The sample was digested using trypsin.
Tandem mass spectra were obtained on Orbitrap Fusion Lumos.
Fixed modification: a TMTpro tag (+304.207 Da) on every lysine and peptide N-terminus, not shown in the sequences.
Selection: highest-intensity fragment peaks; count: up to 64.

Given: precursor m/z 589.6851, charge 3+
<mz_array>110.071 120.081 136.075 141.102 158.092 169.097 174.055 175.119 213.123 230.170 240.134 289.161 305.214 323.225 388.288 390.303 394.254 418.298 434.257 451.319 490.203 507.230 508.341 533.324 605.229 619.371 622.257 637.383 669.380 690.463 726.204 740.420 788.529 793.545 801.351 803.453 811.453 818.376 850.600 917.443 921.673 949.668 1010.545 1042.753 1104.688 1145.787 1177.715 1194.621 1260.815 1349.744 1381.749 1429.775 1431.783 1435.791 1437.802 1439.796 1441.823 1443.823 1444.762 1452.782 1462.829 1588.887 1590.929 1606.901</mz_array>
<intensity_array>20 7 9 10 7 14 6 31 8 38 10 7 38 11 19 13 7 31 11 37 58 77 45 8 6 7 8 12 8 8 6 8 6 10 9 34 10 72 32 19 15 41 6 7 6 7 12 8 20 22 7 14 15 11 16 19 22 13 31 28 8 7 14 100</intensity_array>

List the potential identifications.
IKVPVDW[Dioxidation]NR (fairly confident, 90%)

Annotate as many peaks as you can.
507.230 y3, 818.376 y6, 490.203 y3-NH3, 949.668 b3, 305.214 tag ion, 850.600 b2, 418.298 b1, 175.119 y1, 1349.744 y8, 1260.815 b6, 917.443 y7, 921.673 a3, 390.303 a1, 801.351 y6-NH3, 622.257 y4, 289.161 y2, 158.092 y1-NH3, 1145.787 b5, 605.229 y4-NH3